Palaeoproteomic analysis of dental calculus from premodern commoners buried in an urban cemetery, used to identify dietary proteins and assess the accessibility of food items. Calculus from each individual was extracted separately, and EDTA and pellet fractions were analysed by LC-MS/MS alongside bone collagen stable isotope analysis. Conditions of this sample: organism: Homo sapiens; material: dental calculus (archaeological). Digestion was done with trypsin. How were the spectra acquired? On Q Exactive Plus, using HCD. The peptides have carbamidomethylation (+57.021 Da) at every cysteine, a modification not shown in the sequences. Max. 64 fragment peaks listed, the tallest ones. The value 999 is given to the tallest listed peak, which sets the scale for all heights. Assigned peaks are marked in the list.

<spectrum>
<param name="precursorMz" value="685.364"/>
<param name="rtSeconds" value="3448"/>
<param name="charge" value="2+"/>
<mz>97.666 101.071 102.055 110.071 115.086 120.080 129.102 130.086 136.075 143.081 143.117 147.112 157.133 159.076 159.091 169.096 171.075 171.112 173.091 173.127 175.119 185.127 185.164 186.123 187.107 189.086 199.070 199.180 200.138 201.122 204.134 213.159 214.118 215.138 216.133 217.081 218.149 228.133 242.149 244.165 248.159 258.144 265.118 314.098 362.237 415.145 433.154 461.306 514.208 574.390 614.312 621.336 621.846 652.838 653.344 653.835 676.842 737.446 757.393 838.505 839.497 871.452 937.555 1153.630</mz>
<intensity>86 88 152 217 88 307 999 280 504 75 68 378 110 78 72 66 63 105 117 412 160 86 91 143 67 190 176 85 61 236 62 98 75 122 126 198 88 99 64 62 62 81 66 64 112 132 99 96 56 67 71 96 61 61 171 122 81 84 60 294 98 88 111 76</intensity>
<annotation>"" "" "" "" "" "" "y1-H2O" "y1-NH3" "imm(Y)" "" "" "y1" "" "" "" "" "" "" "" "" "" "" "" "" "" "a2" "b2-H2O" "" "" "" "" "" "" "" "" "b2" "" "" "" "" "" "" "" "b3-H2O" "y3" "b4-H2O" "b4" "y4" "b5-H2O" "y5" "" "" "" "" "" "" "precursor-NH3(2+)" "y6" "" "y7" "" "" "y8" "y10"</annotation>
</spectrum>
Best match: DTDTVTYLVSKK
Confidence in the match: 0.99
Molecular formula: C60H100N14O22
Matched intensity: 45%
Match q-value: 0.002
Neutral mass: 1368.713 Da